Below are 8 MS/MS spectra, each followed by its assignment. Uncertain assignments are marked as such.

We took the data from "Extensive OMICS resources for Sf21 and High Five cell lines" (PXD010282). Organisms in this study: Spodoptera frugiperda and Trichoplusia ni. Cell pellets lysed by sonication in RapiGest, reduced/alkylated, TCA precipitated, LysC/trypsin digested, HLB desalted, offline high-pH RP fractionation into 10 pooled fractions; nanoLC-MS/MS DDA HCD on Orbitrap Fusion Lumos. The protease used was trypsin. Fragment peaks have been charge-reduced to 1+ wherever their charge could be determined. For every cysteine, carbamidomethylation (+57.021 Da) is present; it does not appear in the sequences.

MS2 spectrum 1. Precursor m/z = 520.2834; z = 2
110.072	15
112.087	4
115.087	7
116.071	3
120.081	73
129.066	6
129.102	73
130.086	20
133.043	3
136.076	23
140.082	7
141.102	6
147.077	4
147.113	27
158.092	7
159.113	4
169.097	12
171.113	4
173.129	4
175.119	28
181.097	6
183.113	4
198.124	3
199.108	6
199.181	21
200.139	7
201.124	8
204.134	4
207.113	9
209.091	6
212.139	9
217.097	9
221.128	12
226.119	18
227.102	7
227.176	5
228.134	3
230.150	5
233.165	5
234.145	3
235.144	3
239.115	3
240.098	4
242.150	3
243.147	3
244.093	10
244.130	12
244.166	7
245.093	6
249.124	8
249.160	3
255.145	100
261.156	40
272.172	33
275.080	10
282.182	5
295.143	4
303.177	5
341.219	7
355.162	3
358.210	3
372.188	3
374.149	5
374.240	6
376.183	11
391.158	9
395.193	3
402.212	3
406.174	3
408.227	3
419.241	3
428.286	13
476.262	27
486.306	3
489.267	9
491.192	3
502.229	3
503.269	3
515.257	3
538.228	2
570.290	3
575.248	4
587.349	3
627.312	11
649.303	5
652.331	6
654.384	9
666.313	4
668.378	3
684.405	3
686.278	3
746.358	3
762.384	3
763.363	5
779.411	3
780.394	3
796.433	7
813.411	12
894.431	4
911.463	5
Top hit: KDQFFLNK [99%]
Fragment ions: 120.081 imm F; 129.102 y1-H2O; 130.086 y1-NH3; 147.113 y1; 226.119 b2-H2O; 227.102 b2-NH3; 243.147 y2-H2O; 244.130 b2; 261.156 y2; 355.162 b3-NH3; 372.188 b3; 374.240 y3; 408.227 int(FFL); 502.229 b4-NH3; 538.228 int(DQFF); 649.303 b5-NH3; 668.378 y5; 762.384 b6-NH3; 779.411 b6; 796.433 y6; 894.431 y7-NH3; 911.463 y7

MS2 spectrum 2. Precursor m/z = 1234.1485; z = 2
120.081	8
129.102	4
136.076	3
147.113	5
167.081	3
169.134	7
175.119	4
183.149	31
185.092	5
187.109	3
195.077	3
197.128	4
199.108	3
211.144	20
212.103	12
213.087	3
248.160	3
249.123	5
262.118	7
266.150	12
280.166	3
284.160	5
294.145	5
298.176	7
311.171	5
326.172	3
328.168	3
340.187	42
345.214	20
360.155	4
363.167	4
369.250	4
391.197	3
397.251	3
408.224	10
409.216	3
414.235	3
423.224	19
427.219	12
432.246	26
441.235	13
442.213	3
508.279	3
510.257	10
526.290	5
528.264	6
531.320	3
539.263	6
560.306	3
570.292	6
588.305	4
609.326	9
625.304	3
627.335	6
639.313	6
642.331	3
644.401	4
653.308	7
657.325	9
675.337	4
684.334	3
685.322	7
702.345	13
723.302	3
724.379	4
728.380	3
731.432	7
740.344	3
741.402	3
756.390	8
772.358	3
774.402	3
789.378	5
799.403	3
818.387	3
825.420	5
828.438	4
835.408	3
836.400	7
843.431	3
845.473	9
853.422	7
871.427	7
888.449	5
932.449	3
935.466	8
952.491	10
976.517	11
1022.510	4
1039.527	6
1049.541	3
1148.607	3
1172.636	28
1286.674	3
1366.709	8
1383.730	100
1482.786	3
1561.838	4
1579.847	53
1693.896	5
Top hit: VSPIETFNPVPNPVMNSLVSPTK [99%]
Fragment ions: 120.081 imm F; 129.102 y1-H2O; 147.113 y1; 167.081 int(SP-H2O); 169.134 int(PV-CO); 183.149 int(PI-CO); 185.092 int(SP); 187.109 b2; 197.128 int(PV); 199.108 int(PT); 211.144 int(PI); 212.103 int(NP); 248.160 y2; 249.123 int(TF); 262.118 int(FN); 266.150 b3-H2O; 280.166 int(SPI-H2O); 284.160 b3; 298.176 int(SPI); 311.171 int(NPV); 328.168 int(PVM); 340.187 int(PIE); 345.214 y3; 363.167 int(TFN); 369.250 a4; 397.251 b4; 408.224 int(NPVP); 414.235 y4-H2O; 427.219 int(SPIE); 432.246 y4; 441.235 int(PIET); 442.213 int(NPVM); 508.279 b5-H2O; 526.290 b5; 531.320 y5; 539.263 int(PNPVM); 588.305 int(PIETF); 609.326 b6-H2O; 627.335 b6; 642.331 int(PVMNSL); 644.401 y6; 653.308 int(PNPVMN); 702.345 int(PIETFN); 731.432 y7; 756.390 b7-H2O; 774.402 b7; 828.438 y8-NH3; 845.473 y8; 871.427 b8-NH3; 888.449 b8; 976.517 y9; 1172.636 y11; 1286.674 y12; 1366.709 y13-NH3; 1383.730 y13; 1482.786 y14; 1561.838 y15-H2O; 1579.847 y15; 1693.896 y16

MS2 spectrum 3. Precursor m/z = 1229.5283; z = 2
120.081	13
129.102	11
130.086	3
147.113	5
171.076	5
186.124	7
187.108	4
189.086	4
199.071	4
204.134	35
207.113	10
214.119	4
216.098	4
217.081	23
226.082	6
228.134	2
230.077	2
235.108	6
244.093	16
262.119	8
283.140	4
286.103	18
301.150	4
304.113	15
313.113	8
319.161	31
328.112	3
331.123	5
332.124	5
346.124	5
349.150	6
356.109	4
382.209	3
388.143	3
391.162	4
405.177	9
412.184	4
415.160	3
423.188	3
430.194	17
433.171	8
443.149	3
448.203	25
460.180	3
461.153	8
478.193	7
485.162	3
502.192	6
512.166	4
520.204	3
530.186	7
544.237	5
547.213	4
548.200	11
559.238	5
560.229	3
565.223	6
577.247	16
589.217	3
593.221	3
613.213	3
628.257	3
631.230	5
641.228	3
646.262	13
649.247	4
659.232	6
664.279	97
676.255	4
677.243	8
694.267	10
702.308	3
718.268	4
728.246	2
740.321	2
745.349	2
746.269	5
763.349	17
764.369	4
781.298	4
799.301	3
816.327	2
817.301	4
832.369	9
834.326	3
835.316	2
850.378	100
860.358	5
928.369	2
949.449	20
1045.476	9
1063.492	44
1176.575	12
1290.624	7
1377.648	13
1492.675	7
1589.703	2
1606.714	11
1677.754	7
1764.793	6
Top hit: TDSFNESANDSNINVSVSEEDGK [99%]
Fragment ions: 120.081 imm F; 129.102 y1-H2O; 130.086 y1-NH3; 147.113 y1; 186.124 y2-H2O; 187.108 y2-NH3; 189.086 a2; 199.071 b2-H2O; 204.134 y2; 207.113 int(SF-CO); 214.119 int(NV); 216.098 int(NE-CO); 217.081 b2; 226.082 int(NE-H2O); 228.134 int(NI); 230.077 int(ND); 235.108 int(SF); 244.093 int(NE); 262.119 int(FN); 286.103 b3-H2O; 301.150 y3-H2O; 304.113 b3; 313.113 int(NES-H2O); 319.161 y3; 328.112 int(SEE-H2O); 331.123 int(NES); 346.124 int(SEE); 349.150 int(SFN); 388.143 int(SAND); 391.162 int(FNE); 430.194 y4-H2O; 433.171 b4-H2O; 448.203 y4; 461.153 int(SEED); 478.193 int(SFNE); 547.213 b5-H2O; 548.200 b5-NH3; 559.238 y5-H2O; 565.223 b5; 577.247 y5; 646.262 y6-H2O; 664.279 y6; 676.255 b6-H2O; 677.243 b6-NH3; 694.267 b6; 763.349 y7; 781.298 b7; 832.369 y8-H2O; 834.326 b8-H2O; 835.316 b8-NH3; 850.378 y8; 949.449 y9; 1045.476 y10-H2O; 1063.492 y10; 1176.575 y11; 1290.624 y12; 1377.648 y13; 1492.675 y14; 1589.703 y15-NH3; 1606.714 y15; 1677.754 y16; 1764.793 y17

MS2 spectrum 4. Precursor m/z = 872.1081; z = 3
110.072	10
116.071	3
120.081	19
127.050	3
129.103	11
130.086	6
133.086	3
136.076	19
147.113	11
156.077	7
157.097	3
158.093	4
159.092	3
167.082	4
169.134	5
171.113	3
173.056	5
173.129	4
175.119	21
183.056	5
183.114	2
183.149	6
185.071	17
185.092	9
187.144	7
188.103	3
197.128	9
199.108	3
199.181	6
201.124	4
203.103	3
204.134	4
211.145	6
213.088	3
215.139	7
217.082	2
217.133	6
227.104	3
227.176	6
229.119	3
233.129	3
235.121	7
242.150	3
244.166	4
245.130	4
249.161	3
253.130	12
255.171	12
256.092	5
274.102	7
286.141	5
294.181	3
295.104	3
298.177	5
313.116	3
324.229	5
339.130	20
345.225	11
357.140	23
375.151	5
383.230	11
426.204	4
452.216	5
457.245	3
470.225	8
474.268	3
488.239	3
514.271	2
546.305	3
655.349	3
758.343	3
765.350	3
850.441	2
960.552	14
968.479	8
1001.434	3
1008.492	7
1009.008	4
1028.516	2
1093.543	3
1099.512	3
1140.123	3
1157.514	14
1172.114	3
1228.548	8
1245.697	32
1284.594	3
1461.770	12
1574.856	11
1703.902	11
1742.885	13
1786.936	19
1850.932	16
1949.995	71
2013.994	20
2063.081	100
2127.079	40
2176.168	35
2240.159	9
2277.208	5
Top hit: GDTTILYM[Oxidation]ELTDREPYLIEGLR [99%]
Fragment ions: 136.076 imm Y; 158.093 y1-NH3; 173.056 b2; 175.119 y1; 256.092 b3-H2O; 274.102 b3; 294.181 y5(2+); 345.225 y3; 357.140 b4-H2O; 375.151 b4; 457.245 y4-NH3; 470.225 b5-H2O; 474.268 y4; 488.239 b5; 960.552 y8; 1245.697 y10; 1461.770 y12; 1574.856 y13; 1703.902 y14; 1786.936 y15-CH4SO; 1850.932 y15; 1949.995 y16-CH4SO; 2013.994 y16; 2063.081 y17-CH4SO; 2127.079 y17; 2176.168 y18-CH4SO; 2240.159 y18; 2277.208 y19-CH4SO

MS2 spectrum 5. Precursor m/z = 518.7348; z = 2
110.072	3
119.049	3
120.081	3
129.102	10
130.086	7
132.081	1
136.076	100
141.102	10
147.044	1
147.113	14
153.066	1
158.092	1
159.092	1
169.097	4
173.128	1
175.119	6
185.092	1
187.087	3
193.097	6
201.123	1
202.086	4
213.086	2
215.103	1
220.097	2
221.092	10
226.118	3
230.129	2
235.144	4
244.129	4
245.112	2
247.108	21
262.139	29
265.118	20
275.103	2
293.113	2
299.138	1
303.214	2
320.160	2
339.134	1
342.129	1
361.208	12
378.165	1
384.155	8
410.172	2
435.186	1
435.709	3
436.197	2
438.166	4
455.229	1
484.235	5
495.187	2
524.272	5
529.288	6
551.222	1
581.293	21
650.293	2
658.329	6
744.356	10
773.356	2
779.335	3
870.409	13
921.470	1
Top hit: EYYGYVDK [99%]
Fragment ions: 129.102 y1-H2O; 130.086 y1-NH3; 136.076 imm Y; 147.113 y1; 193.097 int(YG-CO); 215.103 int(VD); 221.092 int(YG); 244.129 y2-H2O; 245.112 y2-NH3; 262.139 y2; 265.118 a2; 275.103 b2-H2O; 293.113 b2; 320.160 int(GYV); 361.208 y3; 378.165 int(YVD); 384.155 int(YYG); 435.186 int(GYVD); 438.166 b3-H2O; 495.187 b4-H2O; 524.272 y4; 581.293 y5; 744.356 y6

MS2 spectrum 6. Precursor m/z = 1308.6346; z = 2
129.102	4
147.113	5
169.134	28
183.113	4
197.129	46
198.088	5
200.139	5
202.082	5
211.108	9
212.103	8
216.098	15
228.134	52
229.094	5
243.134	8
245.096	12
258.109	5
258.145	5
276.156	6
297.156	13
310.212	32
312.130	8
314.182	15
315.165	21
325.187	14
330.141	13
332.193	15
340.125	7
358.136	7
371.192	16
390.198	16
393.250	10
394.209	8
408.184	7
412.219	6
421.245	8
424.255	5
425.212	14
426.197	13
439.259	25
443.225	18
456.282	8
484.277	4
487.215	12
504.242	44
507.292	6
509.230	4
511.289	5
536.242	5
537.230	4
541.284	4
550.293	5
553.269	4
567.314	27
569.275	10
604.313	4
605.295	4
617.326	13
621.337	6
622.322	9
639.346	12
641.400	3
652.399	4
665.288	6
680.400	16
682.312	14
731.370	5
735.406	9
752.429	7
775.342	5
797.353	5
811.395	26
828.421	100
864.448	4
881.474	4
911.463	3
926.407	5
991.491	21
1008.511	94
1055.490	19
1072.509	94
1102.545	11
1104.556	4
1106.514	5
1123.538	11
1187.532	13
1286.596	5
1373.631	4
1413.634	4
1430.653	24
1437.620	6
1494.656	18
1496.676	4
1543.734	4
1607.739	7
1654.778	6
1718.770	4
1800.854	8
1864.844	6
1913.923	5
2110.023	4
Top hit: LNSQPVIEQLGSYDPM[Oxidation]PNINNEK [50%]; else INSQPVIEQLGSYDPM[Oxidation]PNINNEK [50%]
Mass alone cannot separate the I and L versions.
Fragment ions under the best match: 129.102 y1-H2O; 147.113 y1; 169.134 int(PV-CO); 197.129 int(PV); 198.088 int(SQ-H2O); 200.139 a2; 202.082 int(NS); 211.108 b2-NH3; 212.103 int(PN); 216.098 int(SQ); 228.134 b2; 229.094 int(NN); 243.134 int(IE); 245.096 int(PM[Oxidation]); 258.109 int(EQ); 258.145 y2-H2O; 276.156 y2; 297.156 b3-H2O; 310.212 int(PVI); 312.130 int(NSQ-H2O); 315.165 b3; 325.187 int(QPV); 330.141 int(NSQ); 340.125 int(NNE-H2O); 358.136 int(NNE); 371.192 int(IEQ); 390.198 y3; 412.219 int(SQPV); 425.212 b4-H2O; 426.197 b4-NH3; 439.259 int(PVIE); 443.225 b4; 484.277 int(IEQL); 487.215 y4-NH3; 504.242 y4; 567.314 int(PVIEQ); 569.275 int(PM[Oxidation]PNI); 617.326 y5; 621.337 b6-H2O; 622.322 b6-NH3; 639.346 b6; 680.400 int(PVIEQL); 682.312 int(PNINNE); 731.370 y6; 735.406 b7-NH3; 752.429 b7; 811.395 y7-NH3; 828.421 y7; 864.448 b8-NH3; 881.474 b8; 911.463 y8-CH4SO; 1008.511 y9-CH4SO; 1055.490 y9-NH3; 1072.509 y9; 1123.538 y10-CH4SO; 1187.532 y10; 1286.596 y11-CH4SO; 1373.631 y12-CH4SO; 1430.653 y13-CH4SO; 1437.620 y12; 1494.656 y13; 1543.734 y14-CH4SO; 1607.739 y14; 1718.770 y15-NH3; 1864.844 y16; 1913.923 y17-CH4SO

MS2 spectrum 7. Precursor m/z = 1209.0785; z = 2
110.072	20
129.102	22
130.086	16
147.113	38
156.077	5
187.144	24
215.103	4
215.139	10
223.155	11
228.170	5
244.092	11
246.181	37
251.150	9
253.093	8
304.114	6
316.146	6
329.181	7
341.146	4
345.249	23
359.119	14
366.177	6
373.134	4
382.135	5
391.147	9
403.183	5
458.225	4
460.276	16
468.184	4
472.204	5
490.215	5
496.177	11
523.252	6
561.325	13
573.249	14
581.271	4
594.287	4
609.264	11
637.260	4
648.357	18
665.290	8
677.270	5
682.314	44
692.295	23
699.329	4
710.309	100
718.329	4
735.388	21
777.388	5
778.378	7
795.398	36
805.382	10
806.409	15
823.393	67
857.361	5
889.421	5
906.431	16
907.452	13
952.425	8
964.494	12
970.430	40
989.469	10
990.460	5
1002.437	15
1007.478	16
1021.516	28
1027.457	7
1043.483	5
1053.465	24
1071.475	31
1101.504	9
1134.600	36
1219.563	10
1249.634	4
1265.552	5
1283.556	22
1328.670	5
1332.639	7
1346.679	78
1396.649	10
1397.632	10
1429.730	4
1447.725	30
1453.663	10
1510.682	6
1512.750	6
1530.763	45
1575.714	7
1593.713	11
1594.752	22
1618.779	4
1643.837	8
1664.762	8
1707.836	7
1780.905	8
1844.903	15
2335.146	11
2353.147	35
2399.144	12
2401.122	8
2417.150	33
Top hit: TINEDHIM[Oxidation]TPDLGGTASSTDVVK [99%]
Fragment ions: 110.072 imm H; 129.102 y1-H2O; 130.086 y1-NH3; 147.113 y1; 187.144 a2; 215.103 int(DV); 215.139 b2; 223.155 int(HI-CO); 228.170 y2-H2O; 244.092 int(NE); 246.181 y2; 251.150 int(HI); 253.093 int(DH); 304.114 int(STD); 329.181 b3; 345.249 y3; 359.119 int(NED); 366.177 int(DHI); 382.135 int(EDH); 391.147 int(SSTD); 403.183 int(STDV); 458.225 b4; 460.276 y4; 472.204 int(INED); 496.177 int(NEDH); 561.325 y5; 573.249 b5; 648.357 y6; 682.314 a6; 692.295 b6-H2O; 710.309 b6; 718.329 b13-H2O(2+); 735.388 y7; 795.398 a7; 805.382 b7-H2O; 823.393 b7; 906.431 b8-CH4SO; 952.425 b8-H2O; 964.494 y10; 970.430 b8; 1007.478 b9-CH4SO; 1021.516 y11; 1043.483 a9; 1053.465 b9-H2O; 1071.475 b9; 1134.600 y12; 1219.563 b11-CH4SO; 1249.634 y13; 1265.552 b11-H2O; 1283.556 b11; 1328.670 y14-H2O; 1332.639 b12-CH4SO; 1346.679 y14; 1396.649 b12; 1447.725 y15; 1453.663 b13; 1510.682 b14; 1530.763 y16-CH4SO; 1593.713 b15-H2O; 1594.752 y16; 1618.779 b16-CH4SO; 1643.837 y17-CH4SO; 1664.762 b16-H2O; 1707.836 y17; 1780.905 y18-CH4SO; 1844.903 y18; 2417.150 precursor

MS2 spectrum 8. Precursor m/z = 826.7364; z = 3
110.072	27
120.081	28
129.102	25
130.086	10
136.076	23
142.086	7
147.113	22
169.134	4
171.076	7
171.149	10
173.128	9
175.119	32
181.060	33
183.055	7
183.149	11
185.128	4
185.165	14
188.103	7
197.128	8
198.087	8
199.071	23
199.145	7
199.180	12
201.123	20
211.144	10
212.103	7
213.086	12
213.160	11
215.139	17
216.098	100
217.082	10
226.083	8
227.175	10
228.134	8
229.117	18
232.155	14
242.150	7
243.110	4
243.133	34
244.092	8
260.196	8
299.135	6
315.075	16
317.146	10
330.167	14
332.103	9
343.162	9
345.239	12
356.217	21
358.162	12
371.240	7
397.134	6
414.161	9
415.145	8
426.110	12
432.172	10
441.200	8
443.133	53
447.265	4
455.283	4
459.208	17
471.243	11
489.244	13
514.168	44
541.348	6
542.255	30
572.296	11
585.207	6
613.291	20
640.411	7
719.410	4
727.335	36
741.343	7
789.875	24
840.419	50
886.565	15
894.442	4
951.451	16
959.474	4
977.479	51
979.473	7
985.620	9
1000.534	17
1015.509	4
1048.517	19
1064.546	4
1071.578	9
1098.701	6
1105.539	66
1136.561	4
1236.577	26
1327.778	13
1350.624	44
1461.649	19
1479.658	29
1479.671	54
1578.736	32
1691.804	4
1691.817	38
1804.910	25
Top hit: SQTDLELLVENMGAH[Oxidation]LNAYTSR [99%]
Fragment ions: 110.072 imm H; 136.076 imm Y; 175.119 y1; 188.103 a2; 198.087 b2-H2O; 199.071 b2-NH3; 216.098 b2; 299.135 b3-H2O; 317.146 b3; 330.167 int(TDL); 343.162 int(VEN); 356.217 int(LEL); 358.162 int(DLE); 414.161 b4-H2O; 415.145 b4-NH3; 432.172 b4; 455.283 int(ELLV); 459.208 int(TDLE); 471.243 int(DLEL); 489.244 y8(2+); 789.875 y14(2+); 894.442 y16-NH3(2+); 959.474 y8-H2O; 977.479 y8; 1015.509 y18-NH3(2+); 1048.517 y9; 1105.539 y10; 1236.577 y11; 1350.624 y12; 1461.649 y13-H2O; 1479.658 y13; 1578.736 y14; 1691.817 y15; 1804.910 y16